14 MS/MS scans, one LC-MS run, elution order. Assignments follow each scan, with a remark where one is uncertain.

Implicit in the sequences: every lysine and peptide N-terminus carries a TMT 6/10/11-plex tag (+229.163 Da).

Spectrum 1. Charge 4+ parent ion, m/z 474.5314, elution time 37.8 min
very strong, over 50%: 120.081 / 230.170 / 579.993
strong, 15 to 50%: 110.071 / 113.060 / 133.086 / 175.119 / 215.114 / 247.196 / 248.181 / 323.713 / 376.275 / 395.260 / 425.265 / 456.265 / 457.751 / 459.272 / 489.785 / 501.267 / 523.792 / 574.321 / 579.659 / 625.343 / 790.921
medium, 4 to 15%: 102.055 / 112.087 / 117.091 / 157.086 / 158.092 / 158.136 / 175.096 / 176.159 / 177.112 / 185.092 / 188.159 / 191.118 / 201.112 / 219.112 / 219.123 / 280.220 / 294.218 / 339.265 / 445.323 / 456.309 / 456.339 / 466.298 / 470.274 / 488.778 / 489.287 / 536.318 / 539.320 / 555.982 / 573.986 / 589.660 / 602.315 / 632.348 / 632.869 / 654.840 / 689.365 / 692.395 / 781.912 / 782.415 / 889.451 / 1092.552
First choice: KFN(deam)EVGDKNR
Conf.: 0.99
Could also be: none in contention
Mods: deamidation on N3
Precursor error: +4.4 ppm
Annotated peaks: y1 175.119, y3^2+ 323.713, y6^2+ 459.272, y7^2+ 523.792, y9^2+ 654.840, b1^2+ 294.218, b3^2+ 425.265, b4^2+ 489.785, b5^2+ 539.320, b7^2+ 625.343, b8^3+ 536.318, y1-NH3 158.092, parent-NH3^4+ 470.274, imm(E) 102.055, imm(R-NH3) 112.087, imm(F) 120.081, whole tag 230.170

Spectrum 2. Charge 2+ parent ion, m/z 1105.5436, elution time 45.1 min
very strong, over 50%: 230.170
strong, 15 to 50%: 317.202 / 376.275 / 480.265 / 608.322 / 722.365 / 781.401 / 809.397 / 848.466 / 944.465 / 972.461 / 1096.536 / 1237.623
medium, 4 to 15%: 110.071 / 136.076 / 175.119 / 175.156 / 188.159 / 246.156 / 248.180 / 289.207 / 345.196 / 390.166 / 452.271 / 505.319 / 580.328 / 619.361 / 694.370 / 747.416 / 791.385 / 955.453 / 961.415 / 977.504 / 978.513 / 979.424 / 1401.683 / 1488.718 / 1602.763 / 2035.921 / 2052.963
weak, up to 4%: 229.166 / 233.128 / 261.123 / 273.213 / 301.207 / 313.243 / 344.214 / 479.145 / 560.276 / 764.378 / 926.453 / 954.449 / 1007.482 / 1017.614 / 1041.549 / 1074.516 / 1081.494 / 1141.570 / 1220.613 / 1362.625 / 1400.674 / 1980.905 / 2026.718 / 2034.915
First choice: SYQNSYPYETQNEK selected as M+1
Conf.: 0.99
Could also be: none in contention
Mods: only the fixed ones
Annotated peaks: y1 376.275, y2 505.319, y3 619.361, y4 747.416, y5 848.466, y6 977.504, y8 1237.623, y9 1400.674, b1 317.202, b2 480.265, b3 608.322, b4 722.365, b5 809.397, b6 972.461, b5-H2O 791.385, b6-H2O 954.449, a1 289.207, a2 452.271, a3 580.328, a4 694.370, a5 781.401, a6 944.465, parent-NH3^2+ 1096.536, int. YP-CO 233.128, int. YP 261.123, int. PYE 390.166, imm(Y) 136.076, whole tag 230.170, b6-H2O isotope 955.453, y6 isotope 978.513, y9 isotope 1401.683

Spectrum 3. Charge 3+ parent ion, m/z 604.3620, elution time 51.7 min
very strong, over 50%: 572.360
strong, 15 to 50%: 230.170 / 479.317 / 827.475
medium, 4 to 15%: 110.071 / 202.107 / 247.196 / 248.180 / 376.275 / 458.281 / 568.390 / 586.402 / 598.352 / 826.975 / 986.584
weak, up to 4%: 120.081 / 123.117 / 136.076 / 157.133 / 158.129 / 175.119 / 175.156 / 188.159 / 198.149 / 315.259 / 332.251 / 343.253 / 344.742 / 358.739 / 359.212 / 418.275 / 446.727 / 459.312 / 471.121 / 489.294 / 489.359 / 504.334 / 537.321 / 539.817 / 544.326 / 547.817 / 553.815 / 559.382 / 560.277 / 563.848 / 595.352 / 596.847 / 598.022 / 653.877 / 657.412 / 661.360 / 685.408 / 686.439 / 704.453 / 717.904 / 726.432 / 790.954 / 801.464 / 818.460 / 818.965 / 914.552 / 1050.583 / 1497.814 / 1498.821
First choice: EKFNETNLK selected as M+1
Conf.: 0.80
Could also be: none in contention
Annotated peaks: y1 376.275, y2 489.359, y4 704.453, y8^2+ 726.432, b1 359.212, b2^2+ 358.739, b4^2+ 489.294, b5^2+ 553.815, b7^2+ 661.360, b8^2+ 717.904, y4-H2O 686.439, parent-H2O^3+ 598.022, parent-NH3^3+ 598.352, imm(F) 120.081, whole tag 230.170

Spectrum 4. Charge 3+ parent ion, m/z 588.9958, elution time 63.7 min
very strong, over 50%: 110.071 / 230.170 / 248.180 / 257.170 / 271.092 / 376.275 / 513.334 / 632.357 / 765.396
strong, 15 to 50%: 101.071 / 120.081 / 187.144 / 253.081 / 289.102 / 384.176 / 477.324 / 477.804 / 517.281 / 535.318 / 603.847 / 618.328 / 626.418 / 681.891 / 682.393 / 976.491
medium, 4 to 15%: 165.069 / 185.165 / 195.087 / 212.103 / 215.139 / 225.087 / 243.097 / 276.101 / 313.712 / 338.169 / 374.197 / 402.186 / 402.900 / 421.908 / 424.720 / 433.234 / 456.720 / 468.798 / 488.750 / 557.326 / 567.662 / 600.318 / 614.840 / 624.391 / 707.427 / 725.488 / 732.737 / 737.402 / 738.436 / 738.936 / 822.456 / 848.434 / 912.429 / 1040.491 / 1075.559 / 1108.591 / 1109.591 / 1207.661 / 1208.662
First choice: TADTFM(ox)QVIHK
Conf.: 0.99
Could also be: none in contention
Mods: oxidation on M6
Precursor error: +0.6 ppm
Annotated peaks: y1 376.275, y2 513.334, y2^2+ 257.170, y3 626.418, y3^2+ 313.712, y4 725.488, b3 517.281, b4 618.328, b5 765.396, b6 912.429, b7 1040.491, b4-H2O 600.318, b6-CH4SO 848.434, b7-CH4SO 976.491, b8-CH4SO 1075.559, a5 737.402, parent-CH4SO^3+ 567.662, imm(Q) 101.071, imm(H) 110.071, imm(F) 120.081, whole tag 230.170

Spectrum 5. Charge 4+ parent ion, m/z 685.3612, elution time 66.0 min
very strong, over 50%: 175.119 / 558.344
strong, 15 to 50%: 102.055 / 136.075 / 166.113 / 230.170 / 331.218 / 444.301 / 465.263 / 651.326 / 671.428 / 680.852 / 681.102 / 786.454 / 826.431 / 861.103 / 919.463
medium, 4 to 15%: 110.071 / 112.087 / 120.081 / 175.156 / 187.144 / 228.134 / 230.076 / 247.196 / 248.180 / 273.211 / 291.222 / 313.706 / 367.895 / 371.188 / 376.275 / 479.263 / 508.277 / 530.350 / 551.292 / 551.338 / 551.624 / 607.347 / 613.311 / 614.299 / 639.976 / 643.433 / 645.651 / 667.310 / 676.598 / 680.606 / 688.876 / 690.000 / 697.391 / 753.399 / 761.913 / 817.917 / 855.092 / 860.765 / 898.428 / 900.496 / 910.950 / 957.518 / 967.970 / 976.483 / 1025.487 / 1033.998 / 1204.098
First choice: TLNIDNGEEEYEKLGNERR selected as M+1
Conf.: 0.99
Could also be: none in contention
Mods: only the fixed ones
Annotated peaks: y1 175.119, y2^2+ 166.113, y7^2+ 551.338, y7^3+ 367.895, y9^2+ 697.391, y9^3+ 465.263, y10^2+ 761.913, y10^3+ 508.277, y11^2+ 826.431, y11^3+ 551.292, y13^2+ 919.463, y13^3+ 613.311, y14^2+ 976.483, y14^3+ 651.326, y15^2+ 1033.998, b1 331.218, b2 444.301, b3 558.344, b4 671.428, b5 786.454, b6 900.496, b7 957.518, b17^2+ 1204.098, y5-NH3 614.299, y8-NH3^2+ 607.347, y9-NH3^2+ 688.876, y10-NH3^2+ 753.399, y11-NH3^2+ 817.917, y13-NH3^2+ 910.950, y14-NH3^2+ 967.970, y15-NH3^2+ 1025.487, a3 530.350, a4 643.433, parent-H2O^4+ 680.606, parent-NH3^4+ 680.852, int. LN 228.134, int. DN 230.076, imm(E) 102.055, imm(R-NH3) 112.087, imm(Y) 136.075, whole tag 230.170, y11^3+ isotope 551.624, parent-NH3^4+ isotope 681.102

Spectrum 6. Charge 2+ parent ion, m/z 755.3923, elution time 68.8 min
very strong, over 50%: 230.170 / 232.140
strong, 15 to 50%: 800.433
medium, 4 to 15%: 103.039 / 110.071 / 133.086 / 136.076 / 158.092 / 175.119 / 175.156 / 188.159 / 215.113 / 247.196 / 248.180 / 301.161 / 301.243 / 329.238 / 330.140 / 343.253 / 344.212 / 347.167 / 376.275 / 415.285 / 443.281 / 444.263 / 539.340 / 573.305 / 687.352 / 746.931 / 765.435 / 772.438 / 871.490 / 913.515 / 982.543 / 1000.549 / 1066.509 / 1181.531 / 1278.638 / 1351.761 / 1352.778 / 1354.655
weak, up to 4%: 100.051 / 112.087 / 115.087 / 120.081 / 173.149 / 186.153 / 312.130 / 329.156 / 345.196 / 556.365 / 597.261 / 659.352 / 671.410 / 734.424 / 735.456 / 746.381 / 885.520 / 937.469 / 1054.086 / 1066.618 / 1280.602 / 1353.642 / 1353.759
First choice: VDENLLSYN(deam)GR
Conf.: 0.99
Could also be: none in contention
Mods: deamidation on N9
Precursor error: +1.8 ppm
Annotated peaks: y1 175.119, y2 232.140, y3 347.167, y5 597.261, y8 937.469, y9 1066.509, y10 1181.531, b1 329.238, b2 444.263, b3 573.305, b4 687.352, b5 800.433, b6 913.515, b7 1000.549, b9 1278.638, y1-NH3 158.092, y2-NH3 215.113, y3-H2O 329.156, y3-NH3 330.140, b7-H2O 982.543, a1 301.243, a4 659.352, a5 772.438, a6 885.520, parent-H2O^2+ 746.381, imm(R-NH3) 112.087, imm(Y) 136.076, whole tag 230.170

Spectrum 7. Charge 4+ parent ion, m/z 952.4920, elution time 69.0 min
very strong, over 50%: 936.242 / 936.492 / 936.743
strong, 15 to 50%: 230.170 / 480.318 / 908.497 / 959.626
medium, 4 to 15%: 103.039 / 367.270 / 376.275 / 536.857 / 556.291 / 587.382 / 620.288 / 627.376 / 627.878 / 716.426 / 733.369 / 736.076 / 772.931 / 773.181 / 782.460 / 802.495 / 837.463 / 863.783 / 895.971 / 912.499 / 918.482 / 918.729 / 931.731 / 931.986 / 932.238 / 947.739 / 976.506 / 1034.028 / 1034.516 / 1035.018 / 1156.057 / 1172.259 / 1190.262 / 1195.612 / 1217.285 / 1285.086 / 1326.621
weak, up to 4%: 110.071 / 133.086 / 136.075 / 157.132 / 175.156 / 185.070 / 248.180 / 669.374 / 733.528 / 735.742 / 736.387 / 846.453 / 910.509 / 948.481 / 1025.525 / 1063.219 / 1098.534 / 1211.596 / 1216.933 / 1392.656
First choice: M(ox)NEIIQN(deam)EYKYDDEDEETIPEKK
Conf.: 0.45
Could also be: M(ox)NEIIQNEYKYDDEDEETIPEKK selected as M+1 0.25; M(ox)NEIIQ(deam)NEYKYDDEDEETIPEKK 0.25
Annotated peaks for the leading candidate: y1 376.275, y2 733.528, y2^2+ 367.270, y4 959.626, y4^2+ 480.318, y5^2+ 536.857, y6^2+ 587.382, y8^2+ 716.426, y11^2+ 895.971, y13^2+ 1035.018, y15^3+ 863.783, y19^3+ 1025.525, y20^3+ 1063.219, b3 620.288, b4 733.369, b5 846.453, b3-CH4SO 556.291, b4-CH4SO 669.374, b5-CH4SO 782.460, parent-CH4SO^4+ 936.492, imm(Y) 136.075, whole tag 230.170, parent-CH4SO^4+ isotope 936.743

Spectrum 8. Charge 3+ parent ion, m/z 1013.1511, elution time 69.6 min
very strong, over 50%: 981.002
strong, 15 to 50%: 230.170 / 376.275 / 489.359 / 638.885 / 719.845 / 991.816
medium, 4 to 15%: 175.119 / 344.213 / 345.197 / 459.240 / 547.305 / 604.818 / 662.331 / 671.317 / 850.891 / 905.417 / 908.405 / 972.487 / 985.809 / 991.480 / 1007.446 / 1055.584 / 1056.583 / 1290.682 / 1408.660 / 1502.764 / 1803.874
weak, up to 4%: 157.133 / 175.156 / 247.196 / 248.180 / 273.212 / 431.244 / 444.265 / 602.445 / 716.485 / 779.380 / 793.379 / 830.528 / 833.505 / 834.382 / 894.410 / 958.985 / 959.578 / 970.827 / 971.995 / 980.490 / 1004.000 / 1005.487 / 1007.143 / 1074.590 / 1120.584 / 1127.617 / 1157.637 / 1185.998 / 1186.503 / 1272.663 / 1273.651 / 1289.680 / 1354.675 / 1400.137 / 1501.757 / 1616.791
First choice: NYNKDDDDFDDM(ox)DENNILK selected as M+1
Conf.: 0.99
Could also be: none in contention
Mods: oxidation on M12
Annotated peaks: y1 376.275, y2 489.359, y3 602.445, y4 716.485, y5 830.528, y6 959.578, y7 1074.590, b1 344.213, b5^2+ 547.305, b6^2+ 604.818, b7^2+ 662.331, b8^2+ 719.845, b9^2+ 793.379, b10^2+ 850.891, b11^2+ 908.405, y7-H2O 1056.583, y8-CH4SO 1157.637, y9-CH4SO 1272.663, parent-CH4SO^3+ 991.480, parent-NH3^3+ 1007.143, whole tag 230.170, parent-CH4SO^3+ isotope 991.816

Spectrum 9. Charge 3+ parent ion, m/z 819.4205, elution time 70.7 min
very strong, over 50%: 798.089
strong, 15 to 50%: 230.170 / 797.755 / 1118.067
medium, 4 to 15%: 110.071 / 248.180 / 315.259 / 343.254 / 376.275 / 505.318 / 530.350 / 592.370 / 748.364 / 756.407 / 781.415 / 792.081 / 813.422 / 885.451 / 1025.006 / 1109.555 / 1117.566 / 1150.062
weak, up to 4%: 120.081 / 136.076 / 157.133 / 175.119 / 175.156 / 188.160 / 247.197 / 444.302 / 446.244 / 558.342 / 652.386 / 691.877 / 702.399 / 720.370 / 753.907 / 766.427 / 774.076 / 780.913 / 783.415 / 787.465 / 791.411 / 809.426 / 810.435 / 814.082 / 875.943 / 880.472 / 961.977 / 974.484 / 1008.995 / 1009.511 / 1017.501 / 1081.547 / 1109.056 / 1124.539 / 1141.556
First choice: ITNM(ox)DEIIRDENNFEK selected as M+1
Conf.: 0.90
Could also be: ITN(deam)M(ox)DEIIRDENNFEK 0.05
Mods: oxidation on M4
Annotated peaks for the leading candidate: y1 376.275, y2 505.318, y3 652.386, y4 766.427, y5 880.472, y6 1009.511, y7 1124.539, y10^2+ 753.907, y12^2+ 875.943, b1 343.254, b2 444.302, b3 558.342, y11-H2O^2+ 809.426, b5-CH4SO 756.407, b6-CH4SO 885.451, a1 315.259, a3 530.350, parent-CH4SO^3+ 797.755, imm(F) 120.081, whole tag 230.170, parent-CH4SO^3+ isotope 798.089

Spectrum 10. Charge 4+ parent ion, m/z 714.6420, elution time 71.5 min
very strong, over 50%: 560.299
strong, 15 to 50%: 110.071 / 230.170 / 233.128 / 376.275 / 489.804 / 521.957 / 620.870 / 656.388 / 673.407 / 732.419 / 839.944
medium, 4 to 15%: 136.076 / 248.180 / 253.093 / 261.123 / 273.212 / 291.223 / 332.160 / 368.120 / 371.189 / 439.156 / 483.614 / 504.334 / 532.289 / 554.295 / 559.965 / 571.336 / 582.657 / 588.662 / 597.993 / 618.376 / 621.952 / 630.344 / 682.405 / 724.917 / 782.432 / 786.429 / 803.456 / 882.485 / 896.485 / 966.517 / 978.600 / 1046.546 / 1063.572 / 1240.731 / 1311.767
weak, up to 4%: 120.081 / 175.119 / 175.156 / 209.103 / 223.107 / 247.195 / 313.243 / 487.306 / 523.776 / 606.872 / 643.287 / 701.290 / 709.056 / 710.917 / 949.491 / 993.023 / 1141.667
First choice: YKIDYVAHDDIPYANNQK selected as M+1
Conf.: 0.99
Could also be: none in contention
Mods: only the fixed ones
Annotated peaks: y1 376.275, y2 504.334, y3 618.376, y4 732.419, y5 803.456, y6 966.517, y7 1063.572, y7^2+ 532.289, b4 978.600, b4^2+ 489.804, b5 1141.667, b5^2+ 571.336, b6 1240.731, b6^2+ 620.870, b7 1311.767, b7^2+ 656.388, b8^2+ 724.917, b8^3+ 483.614, b9^2+ 782.432, b9^3+ 521.957, b10^2+ 839.944, b10^3+ 560.299, b11^2+ 896.485, b11^3+ 597.993, b12^3+ 630.344, y2-NH3 487.306, y5-NH3 786.429, y6-NH3 949.491, y7-NH3 1046.546, y7-NH3^2+ 523.776, int. AH 209.103, int. PY-CO 233.128, int. HD 253.093, int. PY 261.123, int. PYA 332.160, int. HDD 368.120, int. AHDD 439.156, imm(H) 110.071, imm(Y) 136.076, whole tag 230.170

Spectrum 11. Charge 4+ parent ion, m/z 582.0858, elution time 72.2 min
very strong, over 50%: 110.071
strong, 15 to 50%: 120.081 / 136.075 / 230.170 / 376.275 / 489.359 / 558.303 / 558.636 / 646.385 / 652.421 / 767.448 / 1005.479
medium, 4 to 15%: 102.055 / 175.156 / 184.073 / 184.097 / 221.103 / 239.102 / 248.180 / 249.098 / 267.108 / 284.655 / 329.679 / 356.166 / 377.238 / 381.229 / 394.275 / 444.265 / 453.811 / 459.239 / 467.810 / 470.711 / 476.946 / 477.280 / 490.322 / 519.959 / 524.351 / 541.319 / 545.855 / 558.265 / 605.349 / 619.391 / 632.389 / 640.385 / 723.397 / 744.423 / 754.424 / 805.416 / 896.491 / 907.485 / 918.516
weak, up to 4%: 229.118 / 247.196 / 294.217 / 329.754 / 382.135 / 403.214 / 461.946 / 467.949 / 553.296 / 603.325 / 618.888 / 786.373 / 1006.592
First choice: KVTFIDEHEDYIK selected as M+1
Conf.: 0.99
Could also be: none in contention
Mods: only the fixed ones
Annotated peaks: y1 376.275, y2 489.359, y3 652.421, y4 767.448, y5 896.491, b1^2+ 294.217, b3^2+ 394.275, b4^2+ 467.810, b5^2+ 524.351, b7^2+ 646.385, b8^3+ 476.946, b9^3+ 519.959, b10^3+ 558.303, int. ID 229.118, int. EH-H2O 249.098, int. EH 267.108, int. DEH 382.135, imm(E) 102.055, imm(H) 110.071, imm(F) 120.081, imm(Y) 136.075, whole tag 230.170, b8^3+ isotope 477.280, b10^3+ isotope 558.636

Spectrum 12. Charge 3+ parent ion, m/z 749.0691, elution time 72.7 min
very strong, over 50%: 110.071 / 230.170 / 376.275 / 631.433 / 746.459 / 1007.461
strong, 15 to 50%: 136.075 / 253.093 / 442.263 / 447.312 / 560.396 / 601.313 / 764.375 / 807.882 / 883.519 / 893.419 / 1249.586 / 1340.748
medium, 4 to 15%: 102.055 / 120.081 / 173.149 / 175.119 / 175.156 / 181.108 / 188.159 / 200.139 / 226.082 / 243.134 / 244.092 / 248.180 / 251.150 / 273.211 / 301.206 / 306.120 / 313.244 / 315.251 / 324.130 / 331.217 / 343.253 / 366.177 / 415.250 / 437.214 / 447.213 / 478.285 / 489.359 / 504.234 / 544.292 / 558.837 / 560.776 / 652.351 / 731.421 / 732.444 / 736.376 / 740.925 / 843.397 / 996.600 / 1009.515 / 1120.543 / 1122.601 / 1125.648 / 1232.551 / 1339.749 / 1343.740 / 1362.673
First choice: ANEGYENIELHN(deam)ALAK
Conf.: 0.99
Could also be: none in contention
Mods: deamidation on N12
Precursor error: +2.8 ppm
Annotated peaks: y1 376.275, y2 447.312, y3 560.396, y4 631.433, y5 746.459, y6 883.519, y6^2+ 442.263, y7 996.600, y8 1125.648, b1 301.206, b2 415.250, b3 544.292, b4 601.313, b5 764.375, b6 893.419, b7 1007.461, b8 1120.543, b9 1249.586, b10 1362.673, b12^2+ 807.882, b13^2+ 843.397, b9-NH3 1232.551, a1 273.211, a5 736.376, int. NE-H2O 226.082, int. IE 243.134, int. NE 244.092, int. LH 251.150, int. HN(deam) 253.093, int. HN(deam)A 324.130, int. LHN(deam) 366.177, int. LHN(deam)A 437.214, imm(E) 102.055, imm(H) 110.071, imm(Y) 136.075, whole tag 230.170

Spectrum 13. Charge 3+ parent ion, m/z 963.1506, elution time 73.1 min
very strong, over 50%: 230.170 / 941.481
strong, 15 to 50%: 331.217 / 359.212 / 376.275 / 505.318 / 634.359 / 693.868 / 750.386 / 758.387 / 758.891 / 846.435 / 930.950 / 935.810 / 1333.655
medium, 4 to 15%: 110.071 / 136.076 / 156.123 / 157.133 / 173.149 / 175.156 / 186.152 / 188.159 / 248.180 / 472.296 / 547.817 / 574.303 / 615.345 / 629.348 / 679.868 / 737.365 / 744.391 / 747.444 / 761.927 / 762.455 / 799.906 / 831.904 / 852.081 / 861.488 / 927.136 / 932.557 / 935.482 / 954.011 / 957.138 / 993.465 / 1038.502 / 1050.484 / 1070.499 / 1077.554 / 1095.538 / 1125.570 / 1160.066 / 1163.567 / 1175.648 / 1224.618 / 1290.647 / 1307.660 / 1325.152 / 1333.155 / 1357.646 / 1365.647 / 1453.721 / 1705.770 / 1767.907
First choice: TNEYKYEEM(ox)FDTNIEEK selected as M+1
Conf.: 0.99
Could also be: none in contention
Mods: oxidation on M9
Annotated peaks: y1 376.275, y2 505.318, y3 634.359, y4 747.444, y5 861.488, y7 1077.554, y8 1224.618, b1 331.217, b3 574.303, b4 737.365, b5^2+ 547.817, b6^2+ 629.348, b7^2+ 693.868, b8^2+ 758.387, b9^2+ 831.904, b13^2+ 1070.499, y9-CH4SO 1307.660, parent-CH4SO^3+ 941.481, parent-NH3^3+ 957.138, imm(Y) 136.076, whole tag 230.170, b8^2+ isotope 758.891

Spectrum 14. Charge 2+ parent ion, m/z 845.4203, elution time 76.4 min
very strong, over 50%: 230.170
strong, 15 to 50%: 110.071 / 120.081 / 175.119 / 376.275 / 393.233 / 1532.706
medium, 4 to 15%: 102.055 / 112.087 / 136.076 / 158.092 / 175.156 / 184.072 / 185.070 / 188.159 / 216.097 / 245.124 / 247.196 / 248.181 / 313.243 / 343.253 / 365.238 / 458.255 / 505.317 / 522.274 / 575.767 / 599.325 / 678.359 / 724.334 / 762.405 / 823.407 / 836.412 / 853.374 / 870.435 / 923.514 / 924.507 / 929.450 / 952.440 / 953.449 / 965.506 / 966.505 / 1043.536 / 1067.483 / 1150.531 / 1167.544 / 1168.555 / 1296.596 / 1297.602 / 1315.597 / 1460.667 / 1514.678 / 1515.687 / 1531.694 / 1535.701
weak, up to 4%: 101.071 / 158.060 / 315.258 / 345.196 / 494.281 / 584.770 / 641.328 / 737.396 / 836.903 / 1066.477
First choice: YESDEVNTFLSR selected as M+1
Conf.: 0.99
Could also be: none in contention
Mods: only the fixed ones
Annotated peaks: y1 175.119, y6 737.396, y8 965.506, y11 1296.596, b1 393.233, b2 522.274, b4 724.334, b5 853.374, b6 952.440, b7 1066.477, b8 1167.544, y1-NH3 158.092, y2-NH3 245.124, y10-NH3^2+ 575.767, a1 365.238, a2 494.281, parent-NH3^2+ 836.412, imm(E) 102.055, imm(R-NH3) 112.087, imm(F) 120.081, imm(Y) 136.076, whole tag 230.170, b6 isotope 953.449, y8 isotope 966.505, b7 isotope 1067.483, b8 isotope 1168.555, y11 isotope 1297.602

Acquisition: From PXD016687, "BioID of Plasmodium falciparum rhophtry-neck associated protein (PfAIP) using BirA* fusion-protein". The sample under study is from Plasmodium falciparum. Sample conditions: material: schizont-infected erythrocytes; genotype: PfAIP-2xFKBP-GFP with mCherry-FRB-BirA* ligase; extract: streptavidin enrichment of biotinylated proteins; method: TMT labelling, nanoLC-MS/MS Q Exactive Plus, positive DDA; mixed samples: rapalog-treated and untreated. Proteins were cut into peptides with trypsin.